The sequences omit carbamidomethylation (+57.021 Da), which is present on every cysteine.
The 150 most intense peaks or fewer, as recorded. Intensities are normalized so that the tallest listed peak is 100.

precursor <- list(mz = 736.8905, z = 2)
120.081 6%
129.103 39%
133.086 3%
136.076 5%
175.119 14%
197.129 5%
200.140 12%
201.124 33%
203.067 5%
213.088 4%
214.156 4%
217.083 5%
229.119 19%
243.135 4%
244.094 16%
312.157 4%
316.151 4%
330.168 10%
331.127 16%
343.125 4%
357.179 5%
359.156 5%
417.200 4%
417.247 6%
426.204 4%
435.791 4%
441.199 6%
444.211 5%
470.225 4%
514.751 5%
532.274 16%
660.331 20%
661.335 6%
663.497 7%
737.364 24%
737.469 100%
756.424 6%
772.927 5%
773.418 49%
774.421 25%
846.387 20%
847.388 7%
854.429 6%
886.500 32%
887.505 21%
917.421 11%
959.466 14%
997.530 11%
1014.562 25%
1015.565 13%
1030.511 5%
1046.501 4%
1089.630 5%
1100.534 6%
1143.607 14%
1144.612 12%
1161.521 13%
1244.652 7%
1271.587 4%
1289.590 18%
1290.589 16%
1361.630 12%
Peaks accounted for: [(773.418, "y6"), (201.124, "a2"), (886.500, "y7"), (774.421, "y6 M+1"), (1014.562, "y8"), (887.505, "y7 M+1"), (660.331, "y5"), (229.119, "b2"), (244.094, "internal QD"), (532.274, "y4"), (1143.607, "y9"), (175.119, "y1"), (1015.565, "y8 M+1"), (1144.612, "y9 M+1"), (997.530, "y8-17"), (330.168, "b3"), (1244.652, "y10"), (441.199, "b4-18"), (417.247, "y3"), (661.335, "y5 M+1"), (357.179, "internal LQD"), (359.156, "internal TEQ"), (312.157, "b3-18"), (243.135, "internal IE")]
Candidate: DLTEQILQDIER
Probability: 0.99
Next best: n/a
Modified residues: none
Precursor error: +9.9 ppm
Explained intensity: 47%
Neutral mass: 1471.766 Da
Order taken from the database: D1-L2, I10-E11

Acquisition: The analysed material came from Sus scrofa domesticus. Recorded for this sample: strain: IPEC-J2; material: cells; genotype: overexpression of Flag-BIRC6-236aa; treatment: TGEV infection; dose: 1 MOI; time: 12 h after infection; extract: anti-Flag immunoprecipitate. Protease: trypsin. Spectra from Orbitrap Fusion Lumos, fragmentation method HCD.